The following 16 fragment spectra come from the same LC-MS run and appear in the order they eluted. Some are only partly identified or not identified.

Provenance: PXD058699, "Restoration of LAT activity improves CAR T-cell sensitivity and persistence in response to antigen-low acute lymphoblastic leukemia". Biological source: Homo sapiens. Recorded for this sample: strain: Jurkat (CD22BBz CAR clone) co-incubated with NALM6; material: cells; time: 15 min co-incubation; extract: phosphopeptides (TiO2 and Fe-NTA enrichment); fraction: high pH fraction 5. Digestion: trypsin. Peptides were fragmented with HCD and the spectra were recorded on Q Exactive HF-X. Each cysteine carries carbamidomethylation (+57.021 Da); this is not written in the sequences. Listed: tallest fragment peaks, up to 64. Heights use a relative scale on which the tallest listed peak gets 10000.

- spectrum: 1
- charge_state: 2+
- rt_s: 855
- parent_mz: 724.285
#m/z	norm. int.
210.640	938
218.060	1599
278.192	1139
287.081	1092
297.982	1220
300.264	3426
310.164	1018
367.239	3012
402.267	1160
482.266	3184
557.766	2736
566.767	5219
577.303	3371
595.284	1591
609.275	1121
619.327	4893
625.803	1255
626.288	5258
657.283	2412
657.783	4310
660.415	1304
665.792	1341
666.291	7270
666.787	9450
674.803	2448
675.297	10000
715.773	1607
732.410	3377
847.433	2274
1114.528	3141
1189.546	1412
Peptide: CGS[Phospho]SEDLHDSVR[Label:13C(6)]
Estimated confidence: 0.50
Competing matches: CGSS[Phospho]EDLHDSVR[Label:13C(6)], 0.45
The site of the modification is ambiguous.
Source protein: Hepatoma-derived growth factor-related protein 2 (HDGFL2, Q7Z4V5) | Precursor neutral mass: 1446.555 Da
What each peak is under the best match: 218.06 b2+, 287.08 b3-H3PO4+, 367.24 y3+, 482.27 y4+, 566.77 y10-H3PO4++, 595.28 y11-H3PO4++, 619.33 y5+, 675.30 prec-H3PO4++, 715.77 prec-NH3++, 732.41 y6+, 847.43 y7+, 1189.55 y11-H3PO4+

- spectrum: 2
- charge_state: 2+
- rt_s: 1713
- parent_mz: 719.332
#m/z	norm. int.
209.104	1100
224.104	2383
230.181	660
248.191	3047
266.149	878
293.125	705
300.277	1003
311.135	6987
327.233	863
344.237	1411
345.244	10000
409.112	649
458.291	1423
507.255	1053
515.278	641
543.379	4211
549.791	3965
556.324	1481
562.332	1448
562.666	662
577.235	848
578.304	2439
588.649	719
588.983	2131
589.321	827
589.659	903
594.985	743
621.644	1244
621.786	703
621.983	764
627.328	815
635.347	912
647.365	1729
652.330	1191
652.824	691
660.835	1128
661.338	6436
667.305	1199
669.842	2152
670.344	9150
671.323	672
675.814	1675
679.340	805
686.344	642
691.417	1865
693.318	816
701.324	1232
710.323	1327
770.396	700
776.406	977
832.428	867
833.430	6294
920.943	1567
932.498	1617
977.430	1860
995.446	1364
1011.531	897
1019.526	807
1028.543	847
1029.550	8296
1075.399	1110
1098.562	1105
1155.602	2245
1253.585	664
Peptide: SPGS[Phospho]PVGEGTGSPPK[Label:2H(4)]
Estimated confidence: 0.99
Matched intensity: 60% | Bonds covered: 8 of 14 | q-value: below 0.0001 | Source protein: Alpha-adducin (ADD1, P35611) | Precursor neutral mass: 1436.649 Da
What each peak is: 224.10 b3-H2O+, 230.18 y2-H2O+, 248.19 y2+, 311.14 b4-H3PO4+, 327.23 y3-H2O+, 345.24 y3+, 409.11 b4+, 507.26 b6-H3PO4+, 515.28 y11++, 549.79 y12-H3PO4++, 578.30 y13-H3PO4++, 647.37 y7+, 667.31 y14-NH3++, 670.34 prec-H3PO4++, 675.81 y14++, 693.32 b8-H3PO4+, 710.32 prec-H2O++, 776.41 y8+, 833.43 y9+, 932.50 y10+, 995.45 b12-H3PO4+, 1011.53 y11-H2O+, 1029.55 y11+, 1075.40 b12-H2O+, 1098.56 y12-H3PO4+, 1155.60 y13-H3PO4+

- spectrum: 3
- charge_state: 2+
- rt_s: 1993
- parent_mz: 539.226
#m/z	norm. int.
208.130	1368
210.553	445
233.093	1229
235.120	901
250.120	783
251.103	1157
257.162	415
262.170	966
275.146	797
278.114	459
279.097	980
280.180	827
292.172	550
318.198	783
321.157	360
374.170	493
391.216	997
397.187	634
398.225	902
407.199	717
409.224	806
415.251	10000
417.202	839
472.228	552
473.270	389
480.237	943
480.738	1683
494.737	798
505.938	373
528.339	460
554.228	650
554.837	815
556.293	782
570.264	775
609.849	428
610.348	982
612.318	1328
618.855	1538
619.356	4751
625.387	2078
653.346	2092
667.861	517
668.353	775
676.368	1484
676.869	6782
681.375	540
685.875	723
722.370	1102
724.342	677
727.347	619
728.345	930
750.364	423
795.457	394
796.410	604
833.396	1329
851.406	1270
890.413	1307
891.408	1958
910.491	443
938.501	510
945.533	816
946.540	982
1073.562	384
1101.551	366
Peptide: GAES[Phospho]PFEEK[Label:2H(4)]
Estimated confidence: 0.90
Matched intensity: 12% | Bonds covered: 4 of 8 | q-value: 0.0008 | Source protein: Microtubule-associated protein 1B (MAP1B, P46821) | Precursor neutral mass: 1076.437 Da
What each peak is: 262.17 y2-H2O+, 280.18 y2+, 391.22 y3-H2O+, 409.22 y3+, 556.29 y4+, 653.35 y5+, 722.37 y6-H3PO4+, 851.41 y7-H3PO4+

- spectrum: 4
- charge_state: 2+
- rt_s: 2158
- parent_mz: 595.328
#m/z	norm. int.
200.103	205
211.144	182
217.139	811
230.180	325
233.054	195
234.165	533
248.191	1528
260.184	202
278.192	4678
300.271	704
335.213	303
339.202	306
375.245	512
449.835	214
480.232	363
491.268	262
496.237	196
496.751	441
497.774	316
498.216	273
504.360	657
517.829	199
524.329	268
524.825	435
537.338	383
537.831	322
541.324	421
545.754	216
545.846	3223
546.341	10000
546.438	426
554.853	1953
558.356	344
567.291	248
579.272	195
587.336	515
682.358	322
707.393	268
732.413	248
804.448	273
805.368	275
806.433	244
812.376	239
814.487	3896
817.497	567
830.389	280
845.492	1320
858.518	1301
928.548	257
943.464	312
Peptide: unknown
Precursor neutral mass: 1188.641 Da

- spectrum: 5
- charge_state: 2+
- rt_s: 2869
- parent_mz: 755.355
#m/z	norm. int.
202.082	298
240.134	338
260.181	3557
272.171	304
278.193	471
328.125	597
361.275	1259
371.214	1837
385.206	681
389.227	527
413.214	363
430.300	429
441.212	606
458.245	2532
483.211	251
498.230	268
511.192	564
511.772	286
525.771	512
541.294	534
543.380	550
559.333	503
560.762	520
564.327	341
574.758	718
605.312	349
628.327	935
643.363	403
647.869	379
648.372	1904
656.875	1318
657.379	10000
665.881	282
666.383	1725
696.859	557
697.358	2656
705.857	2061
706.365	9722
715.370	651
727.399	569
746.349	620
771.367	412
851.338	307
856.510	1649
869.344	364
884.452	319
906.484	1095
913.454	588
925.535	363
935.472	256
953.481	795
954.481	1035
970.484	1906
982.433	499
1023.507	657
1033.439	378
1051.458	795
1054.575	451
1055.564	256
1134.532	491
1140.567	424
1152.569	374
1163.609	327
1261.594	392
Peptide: R[Label:13C(6)]PES[Phospho]PSEIS[Phospho]PIK[Label:2H(4)]
Estimated confidence: 0.99
Matched intensity: 42% | Bonds covered: 6 of 11 | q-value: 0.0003 | Source protein: Wings apart-like protein homolog (WAPL, Q7Z5K2) | Precursor neutral mass: 1508.695 Da
What each peak is: 260.18 b2+, 361.28 y3+, 371.21 b3-H2O+, 389.23 b3+, 430.30 y4-H3PO4+, 458.25 b4-H3PO4+, 483.21 b8-NH3++, 543.38 y5-H3PO4+, 574.76 b10-H3PO4++, 706.37 prec-H3PO4++, 746.35 prec-H2O++, 771.37 b7-H3PO4+, 851.34 b7-H2O+, 856.51 y8-H3PO4+, 869.34 b7+, 884.45 b8-H3PO4+, 954.48 y8+, 982.43 b8+, 1023.51 y9-H3PO4+, 1051.46 b9-H3PO4+, 1261.59 b11-H3PO4+

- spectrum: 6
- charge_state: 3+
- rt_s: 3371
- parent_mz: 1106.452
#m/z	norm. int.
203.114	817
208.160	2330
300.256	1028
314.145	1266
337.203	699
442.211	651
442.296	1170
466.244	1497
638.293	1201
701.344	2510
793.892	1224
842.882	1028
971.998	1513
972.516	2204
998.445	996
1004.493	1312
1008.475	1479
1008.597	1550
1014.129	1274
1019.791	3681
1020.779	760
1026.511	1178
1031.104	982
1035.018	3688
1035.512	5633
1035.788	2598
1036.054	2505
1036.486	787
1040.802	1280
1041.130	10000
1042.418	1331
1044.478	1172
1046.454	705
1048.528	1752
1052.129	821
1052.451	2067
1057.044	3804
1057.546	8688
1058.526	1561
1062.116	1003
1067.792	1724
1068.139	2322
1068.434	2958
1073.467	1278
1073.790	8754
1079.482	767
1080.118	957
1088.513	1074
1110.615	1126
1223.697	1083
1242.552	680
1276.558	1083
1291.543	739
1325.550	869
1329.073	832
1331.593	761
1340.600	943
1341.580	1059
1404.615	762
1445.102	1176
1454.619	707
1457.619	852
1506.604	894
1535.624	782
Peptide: GAGQQQSQEM[Oxidation]MEVDR[Label:13C(6)]R[Label:13C(6)]VES[Phospho]EES[Phospho]GDEEGK[Label:2H(4)]
Estimated confidence: 0.45
Competing matches: GAGQQQSQEMM[Oxidation]EVDR[Label:13C(6)]R[Label:13C(6)]VES[Phospho]EES[Phospho]GDEEGK[Label:2H(4)], 0.40
The site of the modification is ambiguous.
Source protein: Protein phosphatase 1 regulatory subunit 7 (PPP1R7, Q15435) | Precursor neutral mass: 3316.334 Da
What each peak is under the best match: 208.16 y2+, 314.15 b4+, 337.20 y3+, 442.21 b5+, 466.24 y4+, 638.29 y6+, 842.88 y14-H3PO4++, 1044.48 b18++, 1073.79 prec-H3PO4+++, 1291.54 b22-H3PO4++, 1325.55 y22-H3PO4++, 1506.60 b26-H3PO4++, 1535.62 b14+

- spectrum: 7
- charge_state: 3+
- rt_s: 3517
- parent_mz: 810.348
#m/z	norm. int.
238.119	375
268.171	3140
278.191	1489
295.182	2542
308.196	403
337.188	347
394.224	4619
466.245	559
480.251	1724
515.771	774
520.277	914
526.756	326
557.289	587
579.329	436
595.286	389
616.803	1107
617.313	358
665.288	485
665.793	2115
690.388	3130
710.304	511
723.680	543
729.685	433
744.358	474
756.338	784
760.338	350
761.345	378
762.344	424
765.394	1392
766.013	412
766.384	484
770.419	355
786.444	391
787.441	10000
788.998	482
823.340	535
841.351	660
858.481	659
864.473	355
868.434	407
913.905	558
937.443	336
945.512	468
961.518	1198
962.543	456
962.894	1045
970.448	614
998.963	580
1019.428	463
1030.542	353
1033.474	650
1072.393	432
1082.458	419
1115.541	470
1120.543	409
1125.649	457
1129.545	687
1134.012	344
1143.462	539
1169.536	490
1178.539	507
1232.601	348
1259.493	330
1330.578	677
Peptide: EMEHNTVCAAGTS[Phospho]PVGEIGEEK[Label:2H(4)]
Estimated confidence: 0.85
Matched intensity: 12% | Bonds covered: 7 of 21 | Source protein: Protein SON (SON, P18583) | Precursor neutral mass: 2428.022 Da
What each peak is: 466.25 y4+, 515.77 y10-H3PO4++, 579.33 y5+, 765.39 y7+, 823.34 b7-H2O+, 841.35 b7+, 864.47 y8+, 961.52 y9+, 1030.54 y10-H3PO4+, 1143.46 b10+

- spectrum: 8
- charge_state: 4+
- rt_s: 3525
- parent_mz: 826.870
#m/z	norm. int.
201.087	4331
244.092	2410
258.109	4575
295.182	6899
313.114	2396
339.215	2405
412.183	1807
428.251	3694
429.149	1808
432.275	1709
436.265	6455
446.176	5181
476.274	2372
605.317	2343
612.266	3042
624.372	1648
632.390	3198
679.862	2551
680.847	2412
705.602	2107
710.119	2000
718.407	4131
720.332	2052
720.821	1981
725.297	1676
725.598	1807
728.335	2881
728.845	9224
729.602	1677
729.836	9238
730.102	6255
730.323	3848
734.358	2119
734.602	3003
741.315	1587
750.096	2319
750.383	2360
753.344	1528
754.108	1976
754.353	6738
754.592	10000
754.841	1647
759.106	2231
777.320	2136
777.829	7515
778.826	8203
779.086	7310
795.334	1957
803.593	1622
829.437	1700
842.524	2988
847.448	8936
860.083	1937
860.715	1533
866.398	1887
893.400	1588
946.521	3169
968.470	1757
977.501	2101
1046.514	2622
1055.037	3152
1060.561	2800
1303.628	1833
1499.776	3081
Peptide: AEGAS[Phospho]DVENNEGVTNHTPVNENVELEHSTK[Label:2H(4)]
Estimated confidence: 0.80
Competing matches: AEGASDVENNEGVTNHT[Phospho]PVNENVELEHSTK[Label:2H(4)], 0.05
The site of the modification is ambiguous.
Source protein: Nuclear protein MDM1 (MDM1, Q8TC05) | Precursor neutral mass: 3303.451 Da
What each peak is under the best match: 201.09 b2+, 258.11 b3+, 339.22 y3+, 476.27 y4+, 605.32 y5+, 612.27 b7-H3PO4+, 718.41 y6+, 741.32 b8-H3PO4+, 750.38 y13++, 829.44 y7-H2O+, 847.45 y7+, 946.52 y8+, 968.47 y17-NH3++, 1046.51 y19-NH3++, 1055.04 y19++, 1060.56 y9+, 1303.63 y11+, 1499.78 y13+

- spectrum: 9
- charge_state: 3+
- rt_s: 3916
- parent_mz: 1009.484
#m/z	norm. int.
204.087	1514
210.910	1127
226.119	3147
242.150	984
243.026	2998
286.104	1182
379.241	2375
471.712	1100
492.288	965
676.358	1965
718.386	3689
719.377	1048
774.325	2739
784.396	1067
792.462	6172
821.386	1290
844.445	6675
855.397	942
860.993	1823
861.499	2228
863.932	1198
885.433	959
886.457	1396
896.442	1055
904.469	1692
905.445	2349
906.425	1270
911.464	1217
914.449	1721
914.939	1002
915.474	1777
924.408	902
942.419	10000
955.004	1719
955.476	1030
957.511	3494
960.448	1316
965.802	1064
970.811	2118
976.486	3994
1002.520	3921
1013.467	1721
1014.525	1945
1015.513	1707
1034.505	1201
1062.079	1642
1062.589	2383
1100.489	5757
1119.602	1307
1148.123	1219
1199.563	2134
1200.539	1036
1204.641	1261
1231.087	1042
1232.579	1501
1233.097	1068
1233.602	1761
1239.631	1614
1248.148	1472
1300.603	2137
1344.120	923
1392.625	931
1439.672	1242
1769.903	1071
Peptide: ISR[Label:13C(6)]EPEPAAGPQAEESATVSAPAPMS[Phospho]PTR[Label:13C(6)]
Estimated confidence: 0.90
Matched intensity: 54% | Bonds covered: 13 of 28 | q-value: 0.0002 | Source protein: Sodium channel modifier 1 (SCNM1, Q9BWG6) | Precursor neutral mass: 3025.430 Da
What each peak is: 226.12 int(PQ), 379.24 y3+, 471.71 y8++, 492.29 b4+, 676.36 y6-H3PO4+, 718.39 b6+, 774.33 y6+, 844.45 y8-H3PO4+, 855.40 b17-NH3++, 863.93 b17++, 886.46 b8+, 905.45 b18-H2O++, 914.45 b18++, 915.47 y9-H3PO4+, 924.41 y8-H2O+, 942.42 y8+, 955.48 b19-NH3++, 957.51 b9+, 1002.52 y10-H3PO4+, 1013.47 y9+, 1014.53 b10+, 1034.51 b21-NH3++, 1100.49 y10+, 1199.56 y11+, 1232.58 b25-NH3++, 1239.63 b12+, 1300.60 y12+

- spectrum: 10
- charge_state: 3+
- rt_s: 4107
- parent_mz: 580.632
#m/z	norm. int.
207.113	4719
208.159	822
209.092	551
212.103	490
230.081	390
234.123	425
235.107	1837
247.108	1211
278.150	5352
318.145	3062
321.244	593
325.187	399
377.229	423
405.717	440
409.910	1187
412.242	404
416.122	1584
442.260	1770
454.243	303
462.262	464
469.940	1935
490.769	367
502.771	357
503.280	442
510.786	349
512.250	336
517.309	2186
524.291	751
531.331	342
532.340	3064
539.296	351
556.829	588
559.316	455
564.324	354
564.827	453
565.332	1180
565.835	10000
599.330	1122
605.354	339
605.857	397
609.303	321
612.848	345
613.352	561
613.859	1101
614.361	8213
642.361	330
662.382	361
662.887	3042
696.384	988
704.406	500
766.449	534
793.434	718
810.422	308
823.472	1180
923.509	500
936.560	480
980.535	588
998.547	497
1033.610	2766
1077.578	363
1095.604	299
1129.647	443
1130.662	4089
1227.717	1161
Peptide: AYT[Phospho]PPPPLGPHPNLGK[Label:2H(4)]
Estimated confidence: 0.99
Matched intensity: 67% | Bonds covered: 11 of 15 | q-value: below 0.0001 | Source protein: Probable helicase with zinc finger domain (HELZ, P42694) | Precursor neutral mass: 1738.874 Da
What each peak is: 207.11 a2+, 208.16 y2+, 212.10 int(PN), 235.11 b2+, 318.15 b3-H3PO4+, 321.24 y3+, 325.19 int(PNL), 412.24 y8++, 416.12 b3+, 442.26 y13+++, 512.25 b5-H3PO4+, 517.31 y10++, 532.34 y5+, 565.84 y11++, 599.33 int(PPLGPH), 609.30 b6-H3PO4+, 614.36 y12++, 662.89 y13++, 704.41 y14-H3PO4++, 766.45 y7+, 823.47 y8+, 936.56 y9+, 1033.61 y10+, 1130.66 y11+, 1227.72 y12+

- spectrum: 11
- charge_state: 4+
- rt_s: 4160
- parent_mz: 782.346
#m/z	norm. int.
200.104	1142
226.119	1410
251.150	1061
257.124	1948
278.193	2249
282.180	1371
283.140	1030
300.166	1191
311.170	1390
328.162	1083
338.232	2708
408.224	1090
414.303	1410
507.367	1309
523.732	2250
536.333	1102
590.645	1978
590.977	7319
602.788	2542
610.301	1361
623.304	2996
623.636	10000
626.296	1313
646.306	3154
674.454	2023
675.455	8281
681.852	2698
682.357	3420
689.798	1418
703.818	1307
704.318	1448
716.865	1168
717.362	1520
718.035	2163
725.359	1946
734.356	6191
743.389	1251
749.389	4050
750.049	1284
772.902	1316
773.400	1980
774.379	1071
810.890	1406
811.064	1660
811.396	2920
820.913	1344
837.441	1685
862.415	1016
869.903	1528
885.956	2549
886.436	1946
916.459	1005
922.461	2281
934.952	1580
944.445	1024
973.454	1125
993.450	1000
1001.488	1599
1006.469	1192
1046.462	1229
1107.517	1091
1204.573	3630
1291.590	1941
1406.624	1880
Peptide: AAGGATAGS[Phospho]R[Label:13C(6)]QPS[Phospho]VETLDSPTGSHVEWCK[Label:2H(4)]
Estimated confidence: 0.55
Competing matches: AAGGAT[Phospho]AGSR[Label:13C(6)]QPS[Phospho]VETLDSPTGSHVEWCK[Label:2H(4)], 0.30; AAGGAT[Phospho]AGS[Phospho]R[Label:13C(6)]QPSVETLDSPTGSHVEWCK[Label:2H(4)], 0.05
The site of the modification is ambiguous.
Source protein: Phosphatidylinositol-3-phosphate phosphatase MTMR1 (MTMR1, Q13613) | Precursor neutral mass: 3125.355 Da
What each peak is under the best match: 200.10 b3+, 257.12 b4+, 300.17 a5+, 311.17 y2+, 328.16 b5+, 602.79 y10++, 626.30 y4+, 646.31 y11++, 703.82 y12++, 704.32 y12++ 13C, 725.36 y5+, 810.89 y14++, 862.42 y6+, 916.46 b11-H3PO4+, 1006.47 y8+, 1107.52 y9+, 1204.57 y10+, 1291.59 y11+, 1406.62 y12+

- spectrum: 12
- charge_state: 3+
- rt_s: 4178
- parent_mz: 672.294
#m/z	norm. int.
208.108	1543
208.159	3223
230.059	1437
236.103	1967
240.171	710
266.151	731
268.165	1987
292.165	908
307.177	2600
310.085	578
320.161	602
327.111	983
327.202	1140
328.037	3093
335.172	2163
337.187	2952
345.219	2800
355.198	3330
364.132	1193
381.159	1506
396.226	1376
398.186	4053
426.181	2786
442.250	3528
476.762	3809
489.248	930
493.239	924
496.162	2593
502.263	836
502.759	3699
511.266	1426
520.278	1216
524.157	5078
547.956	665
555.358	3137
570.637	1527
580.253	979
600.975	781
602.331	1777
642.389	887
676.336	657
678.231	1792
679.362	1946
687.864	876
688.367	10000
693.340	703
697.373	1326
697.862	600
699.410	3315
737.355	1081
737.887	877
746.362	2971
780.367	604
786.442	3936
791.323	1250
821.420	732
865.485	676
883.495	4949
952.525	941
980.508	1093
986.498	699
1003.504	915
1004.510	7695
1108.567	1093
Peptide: CS[Phospho]PVPGLSSS[Phospho]PSGSPLHGK[Label:2H(4)]
Estimated confidence: 0.95
Matched intensity: 50% | Bonds covered: 11 of 18 | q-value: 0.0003 | Source protein: BCAS3 microtubule associated cell migration factor (BCAS3, Q9H6U6) | Precursor neutral mass: 2013.860 Da
What each peak is: 208.16 y2+, 230.06 b2-H3PO4+, 268.17 int(PGL), 327.11 b3-H3PO4+, 328.04 b2+, 345.22 y3+, 355.20 int(PGLS), 426.18 b4-H3PO4+, 442.25 y9++, 476.76 y10-H3PO4++, 496.16 a4+, 520.28 y11-H3PO4++, 524.16 b4+, 555.36 y5+, 580.25 b6-H3PO4+, 642.39 y6+, 678.23 b6+, 693.34 b7-H3PO4+, 697.37 y15-H3PO4++, 699.41 y7+, 737.36 y15-H2O++, 746.36 y15++, 780.37 b8-H3PO4+, 786.44 y8+, 791.32 b7+, 865.49 y9-H2O+, 883.50 y9+, 952.53 y10-H3PO4+

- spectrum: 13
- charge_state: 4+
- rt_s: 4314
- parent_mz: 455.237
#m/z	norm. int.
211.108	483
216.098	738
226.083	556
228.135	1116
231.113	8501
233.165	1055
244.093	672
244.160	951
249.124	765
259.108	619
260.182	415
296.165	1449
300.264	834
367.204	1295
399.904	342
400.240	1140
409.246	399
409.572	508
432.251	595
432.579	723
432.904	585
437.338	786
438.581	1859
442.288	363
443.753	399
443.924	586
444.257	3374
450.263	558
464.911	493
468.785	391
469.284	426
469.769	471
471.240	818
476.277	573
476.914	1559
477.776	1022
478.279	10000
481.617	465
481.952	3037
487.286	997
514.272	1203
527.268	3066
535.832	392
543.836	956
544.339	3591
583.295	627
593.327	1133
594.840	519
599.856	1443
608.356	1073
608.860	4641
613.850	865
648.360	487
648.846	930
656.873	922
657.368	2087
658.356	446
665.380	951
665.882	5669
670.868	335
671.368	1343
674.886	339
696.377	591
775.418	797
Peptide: EFLNEK[Label:2H(4)]PR[Label:13C(6)]LS[Phospho]FADR[Label:13C(6)]
Estimated confidence: 0.99
Matched intensity: 47% | Bonds covered: 6 of 13 | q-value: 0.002 | Source protein: Protein kinase C theta type (PRKCQ, Q04759) | Precursor neutral mass: 1816.919 Da
What each peak is: 216.10 int(NE-CO), 226.08 int(NE-H2O), 228.14 int(LN), 244.09 int(NE), 249.12 a2+, 259.11 b2-H2O+, 260.18 int(PR[Label:13C(6)]), 296.17 y2+, 367.20 y3+, 476.91 y11+++, 478.28 y8-H3PO4++, 514.27 y4+, 527.27 y8++, 544.34 y9-H3PO4++, 583.30 y5-H3PO4+, 593.33 y9++, 608.86 y10-H3PO4++, 648.85 y10-H2O++, 665.88 y11-H3PO4++, 696.38 y6-H3PO4+

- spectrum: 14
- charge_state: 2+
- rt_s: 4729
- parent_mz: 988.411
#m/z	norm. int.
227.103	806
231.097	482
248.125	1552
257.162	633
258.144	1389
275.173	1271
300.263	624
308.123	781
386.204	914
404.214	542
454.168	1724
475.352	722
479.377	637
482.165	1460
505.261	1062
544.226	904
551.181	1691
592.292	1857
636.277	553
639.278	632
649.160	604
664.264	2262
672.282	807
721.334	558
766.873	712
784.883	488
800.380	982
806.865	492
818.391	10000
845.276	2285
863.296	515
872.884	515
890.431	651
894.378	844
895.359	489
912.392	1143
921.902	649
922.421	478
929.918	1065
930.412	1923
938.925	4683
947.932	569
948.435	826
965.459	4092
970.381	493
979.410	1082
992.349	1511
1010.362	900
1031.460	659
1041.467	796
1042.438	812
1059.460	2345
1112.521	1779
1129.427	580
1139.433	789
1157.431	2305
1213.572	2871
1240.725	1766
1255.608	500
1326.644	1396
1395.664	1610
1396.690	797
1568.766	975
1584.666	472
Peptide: DDNHS[Phospho]LTFFPESTEQK as its M+1 isotope
Estimated confidence: 0.99
Matched intensity: 77% | Bonds covered: 13 of 15 | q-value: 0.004 | Source protein: Centrosomal protein of 97 kDa (CEP97, Q8IW35) | Precursor neutral mass: 1974.807 Da (M+1 peak)
What each peak is: 227.10 int(PE), 231.10 int(TE), 257.16 y2-H2O+, 258.14 y2-NH3+, 275.17 y2+, 386.20 y3-H2O+, 404.21 y3+, 454.17 a4+, 482.17 b4+, 505.26 y4+, 544.23 int(PESTE), 551.18 b5-H3PO4+, 592.29 y5+, 649.16 b5+, 664.26 b6-H3PO4+, 672.28 int(PESTEQ), 721.33 y6+, 766.87 y13-H3PO4++, 800.38 y7-H2O+, 806.87 y13-H2O++, 818.39 y7+, 845.28 b7-H2O+, 863.30 b7+, 872.88 y14++, 912.39 b8-H3PO4+, 930.41 y15++, 938.93 prec-H3PO4++, 948.44 y8-NH3+, 965.46 y8+, 979.41 prec-NH3++, 992.35 b8-H2O+, 1010.36 b8+, 1059.46 b9-H3PO4+, 1112.52 y9+, 1139.43 b9-H2O+, 1157.43 b9+, 1213.57 y10+, 1326.64 y11+, 1395.66 y12-H3PO4+

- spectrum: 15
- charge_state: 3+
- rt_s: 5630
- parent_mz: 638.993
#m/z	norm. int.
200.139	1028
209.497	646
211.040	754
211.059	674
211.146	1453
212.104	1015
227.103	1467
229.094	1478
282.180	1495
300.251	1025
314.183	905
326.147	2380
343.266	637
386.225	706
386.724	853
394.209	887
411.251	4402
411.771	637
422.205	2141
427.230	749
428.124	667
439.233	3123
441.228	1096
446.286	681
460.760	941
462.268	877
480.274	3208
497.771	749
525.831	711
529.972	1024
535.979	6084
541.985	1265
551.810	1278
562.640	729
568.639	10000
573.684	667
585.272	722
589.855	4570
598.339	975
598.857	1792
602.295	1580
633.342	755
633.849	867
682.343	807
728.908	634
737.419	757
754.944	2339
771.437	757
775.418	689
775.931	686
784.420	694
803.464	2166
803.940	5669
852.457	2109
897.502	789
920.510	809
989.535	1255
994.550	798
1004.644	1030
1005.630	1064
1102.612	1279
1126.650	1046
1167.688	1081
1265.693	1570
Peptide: IPGGNIYIS[Phospho]PLK[Label:2H(4)]S[Phospho]PYK[Label:2H(4)]
Estimated confidence: 0.99
Matched intensity: 43% | Bonds covered: 5 of 15 | Source protein: Retinoblastoma-associated protein (RB1, P06400) | Precursor neutral mass: 1913.957 Da
What each peak is: 211.15 b2+, 212.10 int(PGG), 229.09 int(GGN), 326.15 int(PGGN), 343.27 int(PLK[Label:2H(4)]), 411.25 y3+, 411.77 y7-H3PO4++, 422.21 b5-NH3+, 428.12 int(S[Phospho]PY), 439.23 b5+, 460.76 y7++, 480.27 y4-H3PO4+, 551.81 y9-H3PO4++, 602.30 int(PGGNIY), 633.34 y10-H3PO4++, 633.85 y10-H3PO4++ 13C, 682.34 y10++, 775.42 y13-H3PO4++, 803.94 y14-H3PO4++, 852.46 y15-H3PO4++, 897.50 b9-H3PO4+, 920.51 y7+, 989.54 y8-H3PO4+, 994.55 b10-H3PO4+, 1102.61 y9-H3PO4+, 1265.69 y10-H3PO4+

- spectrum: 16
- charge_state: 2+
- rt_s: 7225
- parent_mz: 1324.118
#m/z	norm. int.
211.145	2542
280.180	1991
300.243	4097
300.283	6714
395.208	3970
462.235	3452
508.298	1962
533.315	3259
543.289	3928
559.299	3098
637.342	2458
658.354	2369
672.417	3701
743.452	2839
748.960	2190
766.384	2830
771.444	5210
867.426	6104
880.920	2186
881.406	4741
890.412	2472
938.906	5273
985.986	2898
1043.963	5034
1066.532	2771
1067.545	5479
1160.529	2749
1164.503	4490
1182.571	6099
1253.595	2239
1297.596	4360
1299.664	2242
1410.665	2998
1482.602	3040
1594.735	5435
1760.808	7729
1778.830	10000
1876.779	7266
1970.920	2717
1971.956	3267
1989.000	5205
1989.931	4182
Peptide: LVGSGFPLPSS[Phospho]DLDDSLTEEIDEK[Label:2H(4)]
Estimated confidence: 0.70
Competing matches: LVGSGFPLPS[Phospho]SDLDDSLTEEIDEK[Label:2H(4)], 0.25
The site of the modification is ambiguous.
Source protein: Myb/SANT-like DNA-binding domain-containing protein 4 (MSANTD4, Q8NCY6) | Precursor neutral mass: 2646.221 Da
What each peak is under the best match: 211.15 int(PL), 280.18 y2+, 395.21 y3+, 508.30 y4+, 543.29 b6-H2O+, 637.34 y5+, 658.35 b7+, 743.45 a8+, 766.38 y6+, 771.44 b8+, 867.43 y7+, 938.91 y16++, 1043.96 y18++, 1067.55 y9+, 1182.57 y10+, 1297.60 y11+, 1410.67 y12+, 1594.74 y14-H3PO4+, 1778.83 y16-H3PO4+, 1876.78 y16+